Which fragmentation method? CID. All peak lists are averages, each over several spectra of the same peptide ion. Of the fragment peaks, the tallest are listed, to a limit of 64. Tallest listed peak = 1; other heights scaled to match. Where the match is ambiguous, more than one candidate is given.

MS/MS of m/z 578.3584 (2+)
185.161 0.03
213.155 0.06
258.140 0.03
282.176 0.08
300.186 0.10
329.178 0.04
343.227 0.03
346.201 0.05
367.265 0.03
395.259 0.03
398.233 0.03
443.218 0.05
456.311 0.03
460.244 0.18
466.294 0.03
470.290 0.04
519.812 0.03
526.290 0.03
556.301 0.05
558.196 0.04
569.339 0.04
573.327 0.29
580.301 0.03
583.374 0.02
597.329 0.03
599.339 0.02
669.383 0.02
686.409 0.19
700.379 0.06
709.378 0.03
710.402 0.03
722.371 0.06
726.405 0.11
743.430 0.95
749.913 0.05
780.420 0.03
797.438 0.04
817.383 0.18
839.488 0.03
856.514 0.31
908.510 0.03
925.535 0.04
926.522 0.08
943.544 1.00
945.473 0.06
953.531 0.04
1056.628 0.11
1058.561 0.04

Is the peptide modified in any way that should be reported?
No, there is none to report.

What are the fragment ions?
185.161 (a(2)) | 213.155 (b(2)) | 258.140 (internal-SLG) | 282.176 (b(3)-H2O) | 300.186 (b(3)) | 329.178 (y(3)-NH3) | 346.201 (y(3)) | 395.259 (b(4)-H2O) | 398.233 (internal-GLLN) | 443.218 (y(4)-NH3) | 460.244 (y(4)) | 470.290 (b(5)) | 519.812 (y(10)-H2O++) | 556.301 (y(5)-NH3) | 569.339 (p-H2O++) | 573.327 (y(5)) | 583.374 (b(6)) | 669.383 (y(6)-NH3) | 686.409 (y(6)) | 726.405 (y(7)-NH3) | 743.430 (y(7)) | 839.488 (y(8)-NH3) | 856.514 (y(8)) | 925.535 (y(9)-H2O) | 926.522 (y(9)-NH3) | 943.544 (y(9)) | 1056.628 (y(10))

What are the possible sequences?
VLSLGLLNQAK, almost certain